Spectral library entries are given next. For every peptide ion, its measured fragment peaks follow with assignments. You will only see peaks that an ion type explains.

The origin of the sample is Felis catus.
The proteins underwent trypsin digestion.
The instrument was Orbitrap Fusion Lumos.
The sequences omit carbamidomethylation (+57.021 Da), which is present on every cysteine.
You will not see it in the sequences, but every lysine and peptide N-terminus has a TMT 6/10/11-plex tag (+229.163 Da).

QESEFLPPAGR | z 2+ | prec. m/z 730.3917
175.118 (int. 440) y1
230.169 (int. 999) tag ion
330.234 (int. 241) a1
358.228 (int. 326) b1
480.257 (int. 545) y5-NH3
487.270 (int. 330) b2
497.283 (int. 589) y5
703.344 (int. 602) b4
757.433 (int. 262) y7
850.414 (int. 982) b5
963.500 (int. 876) b6
973.508 (int. 360) y9
1102.560 (int. 279) y10
Confidence: high